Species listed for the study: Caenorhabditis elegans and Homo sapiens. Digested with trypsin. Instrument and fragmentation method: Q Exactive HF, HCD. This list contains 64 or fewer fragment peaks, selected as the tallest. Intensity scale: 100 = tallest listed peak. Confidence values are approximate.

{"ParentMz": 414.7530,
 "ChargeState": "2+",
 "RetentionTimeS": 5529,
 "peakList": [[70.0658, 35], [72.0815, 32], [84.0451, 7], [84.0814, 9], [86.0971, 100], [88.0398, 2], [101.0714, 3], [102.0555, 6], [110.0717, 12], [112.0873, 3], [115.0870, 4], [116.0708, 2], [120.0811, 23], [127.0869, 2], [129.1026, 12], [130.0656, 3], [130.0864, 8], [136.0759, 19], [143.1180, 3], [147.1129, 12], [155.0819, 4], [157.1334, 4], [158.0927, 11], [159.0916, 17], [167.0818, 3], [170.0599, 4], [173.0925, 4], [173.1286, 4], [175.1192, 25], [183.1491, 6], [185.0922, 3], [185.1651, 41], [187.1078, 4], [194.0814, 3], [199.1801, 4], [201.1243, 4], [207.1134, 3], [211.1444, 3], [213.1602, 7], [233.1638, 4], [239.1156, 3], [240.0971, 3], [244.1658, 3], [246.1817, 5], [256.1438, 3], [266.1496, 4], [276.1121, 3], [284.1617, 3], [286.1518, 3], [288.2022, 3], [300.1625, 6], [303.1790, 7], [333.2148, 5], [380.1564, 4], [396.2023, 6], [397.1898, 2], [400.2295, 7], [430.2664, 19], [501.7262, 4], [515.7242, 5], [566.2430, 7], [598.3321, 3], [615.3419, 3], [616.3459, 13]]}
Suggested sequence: LVWPSVK (near certain, 98%)
Calculated monoisotopic mass: 827.4905 Da
Cleavages seen: 5 of 6
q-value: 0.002
Protein's organism: Caenorhabditis elegans
Precursor neutral mass: 827.491 Da
Stretches of unproven order: L1-V2
Annotated peaks: 70.07 -> imm P, 72.08 -> imm V, 84.08 -> imm K-NH3, 86.10 -> imm L/I, 129.10 -> y1-H2O, 130.09 -> y1-NH3, 147.11 -> y1, 159.09 -> imm W, 167.08 -> PS-H2O internal, 185.09 -> PS internal, 185.17 -> a2, 187.11 -> SV internal, 213.16 -> b2, 246.18 -> y2, 266.15 -> PSV-H2O internal, 284.16 -> PSV internal, 300.16 -> y5-NH3²⁺, 333.21 -> y3, 430.27 -> y4, 598.33 -> y5-H2O, 616.35 -> y5